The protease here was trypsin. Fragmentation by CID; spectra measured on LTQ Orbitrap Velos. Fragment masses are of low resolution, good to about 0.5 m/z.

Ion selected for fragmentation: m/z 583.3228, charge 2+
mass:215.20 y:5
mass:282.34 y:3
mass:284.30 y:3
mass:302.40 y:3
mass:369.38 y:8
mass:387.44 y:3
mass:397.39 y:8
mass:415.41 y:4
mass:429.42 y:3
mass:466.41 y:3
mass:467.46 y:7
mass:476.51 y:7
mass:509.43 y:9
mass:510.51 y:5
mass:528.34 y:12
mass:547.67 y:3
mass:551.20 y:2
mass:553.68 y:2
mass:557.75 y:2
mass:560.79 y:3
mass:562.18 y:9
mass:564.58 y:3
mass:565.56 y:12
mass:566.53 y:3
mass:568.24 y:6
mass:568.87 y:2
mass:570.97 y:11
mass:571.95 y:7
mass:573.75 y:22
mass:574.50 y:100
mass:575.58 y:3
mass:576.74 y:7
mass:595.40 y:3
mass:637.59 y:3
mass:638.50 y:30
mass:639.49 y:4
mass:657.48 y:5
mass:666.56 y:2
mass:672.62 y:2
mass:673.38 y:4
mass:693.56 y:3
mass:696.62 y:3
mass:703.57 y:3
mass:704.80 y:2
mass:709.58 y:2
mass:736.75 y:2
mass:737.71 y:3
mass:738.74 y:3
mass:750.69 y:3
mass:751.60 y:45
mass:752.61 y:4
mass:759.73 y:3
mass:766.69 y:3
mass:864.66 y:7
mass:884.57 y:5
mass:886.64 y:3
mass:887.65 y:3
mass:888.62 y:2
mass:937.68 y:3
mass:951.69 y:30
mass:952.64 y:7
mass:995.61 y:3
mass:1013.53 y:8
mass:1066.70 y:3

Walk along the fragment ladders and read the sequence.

Precursor m/z 583.3228 at 2+ works out to 1164.631 Da neutral mass.

We read the y series from the C-terminus, starting from water plus a proton (19.018):
y? 282.34: +263.32 = a gap, left open
y? 509.43: +227.09 = a gap that fits A + R, or K/Q + V, or L/I + N (order open)
y? 638.50: +129.07 = E
y? 751.60: +113.10 = L/I
y? 864.66: +113.06 = L/I
y? 951.69: +87.03 = S
y? 1066.70: +115.01 = D
MH+ - last y ion: 98.94 = V

b series, N-terminal residue first, counted from a proton (1.007):
b2 215.20: +214.19 = a gap that fits D + V, or L/I + T (order open)
b3 302.40: +87.20 = S
b4 415.41: +113.01 = L/I
b5 528.34: +112.93 = L/I
b6 657.48: +129.14 = E
b8 884.57: +227.09 = a gap that fits A + R, or K/Q + V, or L/I + N (order open)
b9 1013.53: +128.96 = E
Spacing between the final b ion and MH+ minus water: 134.10 = a gap, left open

So far the sequence reads VDSLLE[227.09 Da]E[134.10 Da], with masses in place of the unread parts. Each L may be isoleucine.

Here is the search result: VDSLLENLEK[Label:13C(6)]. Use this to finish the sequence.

227.09: NL, 227.127 by calculation
134.10: K[Label:13C(6)], 134.115 by calculation
Peptide mass: 1164.633 Da (calculated).

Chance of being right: 99%
Labelled peaks: 215.20: b2, 282.34: y2, 284.30: b3-H2O, 302.40: b3, 387.44: a4, 397.39: b4-H2O, 415.41: b4, 509.43: y4, 528.34: b5, 574.50: precursor-H2O(2+), 638.50: y5, 657.48: b6, 751.60: y6, 752.61: y6 isotope, 864.66: y7, 884.57: b8, 951.69: y8, 952.64: y8 isotope, 995.61: b9-H2O, 1013.53: b9, 1066.70: y9